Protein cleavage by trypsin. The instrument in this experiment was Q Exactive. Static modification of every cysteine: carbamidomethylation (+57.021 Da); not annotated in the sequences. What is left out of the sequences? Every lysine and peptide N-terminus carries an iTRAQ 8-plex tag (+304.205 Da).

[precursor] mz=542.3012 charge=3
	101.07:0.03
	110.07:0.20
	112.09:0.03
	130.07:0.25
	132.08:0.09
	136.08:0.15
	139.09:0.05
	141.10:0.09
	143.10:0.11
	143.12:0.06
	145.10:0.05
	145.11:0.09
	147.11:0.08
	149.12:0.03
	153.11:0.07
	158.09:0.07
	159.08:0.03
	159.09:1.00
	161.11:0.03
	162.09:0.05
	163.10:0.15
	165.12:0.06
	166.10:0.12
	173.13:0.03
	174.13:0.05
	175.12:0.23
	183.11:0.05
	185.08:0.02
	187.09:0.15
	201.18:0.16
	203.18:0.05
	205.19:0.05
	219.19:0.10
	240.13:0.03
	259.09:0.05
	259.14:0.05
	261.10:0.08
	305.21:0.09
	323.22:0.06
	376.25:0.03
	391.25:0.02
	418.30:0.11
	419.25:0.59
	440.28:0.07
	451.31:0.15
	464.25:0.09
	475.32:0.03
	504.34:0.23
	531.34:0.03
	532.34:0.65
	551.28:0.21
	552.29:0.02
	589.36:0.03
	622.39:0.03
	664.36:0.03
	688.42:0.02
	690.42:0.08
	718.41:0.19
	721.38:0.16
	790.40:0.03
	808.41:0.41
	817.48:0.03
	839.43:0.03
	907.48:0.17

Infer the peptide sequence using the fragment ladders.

The precursor at m/z 542.3012 with charge 3+ has a neutral mass of 1623.882 Da.

Take water plus a proton (19.018) as the start and read the y series from the C-terminus:
y1 175.12: +156.10 = R
y ion 464.25: +289.13 = an unresolved gap
y ion 551.28: +87.03 = S
y ion 664.36: +113.08 = L/I
y ion 721.38: +57.02 = G
y ion 808.41: +87.03 = S
y ion 907.48: +99.07 = V
Interval from the last y ion to the full peptide (MH+): 717.41 = an unresolved gap

Take a proton (1.007) as the start and read the b series from the N-terminus:
b1 419.25: +418.24 = N with the terminal +304.21
b2 532.34: +113.09 = L/I
b3 718.41: +186.07 = W
b4 817.48: +99.07 = V

These singly charged ions give only part of the sequence: NLWVSGLS[289.13]R. Read L as L or I.

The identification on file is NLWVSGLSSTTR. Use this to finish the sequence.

289.13: STT, 289.127 by calculation
The peptide's calculated mass is 1623.889 Da.

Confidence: very high, 99%
Explained peaks:
112.09	immonium R-NH3
158.09	y1-NH3
159.09	immonium W
175.12	y1
259.14	y2-NH3
305.21	cleaved tag
391.25	a1
419.25	b1
464.25	y4
504.34	a2
532.34	b2
551.28	y5
664.36	y6
690.42	a3
718.41	b3
721.38	y7
790.40	y8-H2O
808.41	y8
817.48	b4
907.48	y9